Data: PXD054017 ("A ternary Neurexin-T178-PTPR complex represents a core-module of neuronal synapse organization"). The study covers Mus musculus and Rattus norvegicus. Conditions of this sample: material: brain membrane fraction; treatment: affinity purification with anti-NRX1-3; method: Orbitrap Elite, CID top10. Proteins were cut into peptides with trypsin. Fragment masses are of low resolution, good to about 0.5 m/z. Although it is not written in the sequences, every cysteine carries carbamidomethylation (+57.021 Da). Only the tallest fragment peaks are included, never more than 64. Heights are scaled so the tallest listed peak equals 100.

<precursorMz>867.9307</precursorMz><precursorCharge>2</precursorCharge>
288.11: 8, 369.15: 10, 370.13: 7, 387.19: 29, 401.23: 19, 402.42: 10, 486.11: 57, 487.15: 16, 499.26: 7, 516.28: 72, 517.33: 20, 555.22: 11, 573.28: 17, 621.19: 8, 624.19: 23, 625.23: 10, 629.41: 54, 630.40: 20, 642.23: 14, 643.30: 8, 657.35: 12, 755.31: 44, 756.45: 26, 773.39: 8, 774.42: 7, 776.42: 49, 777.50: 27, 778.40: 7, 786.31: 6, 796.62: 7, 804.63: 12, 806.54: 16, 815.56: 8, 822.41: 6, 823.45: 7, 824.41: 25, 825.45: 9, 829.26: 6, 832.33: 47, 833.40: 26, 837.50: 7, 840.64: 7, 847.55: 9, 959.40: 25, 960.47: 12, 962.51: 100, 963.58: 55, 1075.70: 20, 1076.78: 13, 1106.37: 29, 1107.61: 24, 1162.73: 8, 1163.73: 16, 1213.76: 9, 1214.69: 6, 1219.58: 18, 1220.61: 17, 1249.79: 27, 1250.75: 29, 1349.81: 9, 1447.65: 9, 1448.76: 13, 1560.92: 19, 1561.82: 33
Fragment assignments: 288.11 y2; 401.23 y3; 516.28 y4; 629.41 y5; 776.42 y6; 847.55 y7; 962.51 y8; 1075.70 y9; 1162.73 y10; 1249.79 y11; 387.19 b3; 486.11 b4; 573.28 b5; 773.39 b7; 959.40 b9; 1106.37 b10; 1219.58 b11; 1447.65 b13; 1560.92 b14; 499.26 y4-NH3; 369.15 b3-H2O; 555.22 b5-H2O; 642.23 b6-H2O; 755.31 b7-H2O; 487.15 b4 iso1; 517.33 y4 iso1; 630.40 y5 iso1; 756.45 b7-H2O iso1; 777.50 y6 iso1; 960.47 b9 iso1; 963.58 y8 iso1; 1076.78 y9 iso1; 1220.61 b11 iso1
First choice: [Formyl]-NDEVSSLDAFLDLIR
Probability: 85%
Chemical formula: C75H119N19O28 | Error: -0.2 ppm | Bonds covered: 12 of 14 | Residues the ladder does not order: N1-E3